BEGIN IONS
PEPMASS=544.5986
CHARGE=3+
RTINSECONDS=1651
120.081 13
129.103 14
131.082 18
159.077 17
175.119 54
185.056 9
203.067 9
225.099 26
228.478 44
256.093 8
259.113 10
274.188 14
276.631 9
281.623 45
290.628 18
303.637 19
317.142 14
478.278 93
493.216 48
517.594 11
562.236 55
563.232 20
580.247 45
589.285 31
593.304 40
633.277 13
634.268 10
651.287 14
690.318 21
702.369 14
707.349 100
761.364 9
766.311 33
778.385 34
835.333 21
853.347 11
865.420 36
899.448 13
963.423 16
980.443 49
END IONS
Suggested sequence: QRQQQGGM(+15.99)INWNR
How sure: highly likely
Mods: oxidation on M8; Chemical formula: C66H106N26O21S; Source protein: Ubiquitin-associated domain-containing protein 2 (UBAC2, Q8NBM4); Location: 265-277
Assigned peaks: 175.119 y1, 589.285 y4, 702.369 y5, 899.448 y8-CH4SO
Likely co-fragmented peptide: HSGPNSADSANDGFVR [z=3] - 225.099 b2, 274.188 y2, 478.278 y4, 493.216 b5, 580.247 b6, 593.304 y5, 651.287 b7, 707.349 y6, 766.311 b8, 778.385 y7, 853.347 b9, 865.420 y8, 980.443 y9

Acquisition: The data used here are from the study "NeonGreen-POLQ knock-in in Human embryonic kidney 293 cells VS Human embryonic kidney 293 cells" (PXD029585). The material is from Homo sapiens. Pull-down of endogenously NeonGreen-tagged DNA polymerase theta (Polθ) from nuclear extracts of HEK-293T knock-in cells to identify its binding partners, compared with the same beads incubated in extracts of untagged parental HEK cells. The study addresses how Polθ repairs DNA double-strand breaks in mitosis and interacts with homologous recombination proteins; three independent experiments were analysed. Sample conditions: strain: HEK-293T; material: nuclear extract; extract: mNeonGreen-Trap immunoprecipitation. The proteins had been digested by trypsin. Instrument: Orbitrap Exploris 480 (fragmentation by HCD).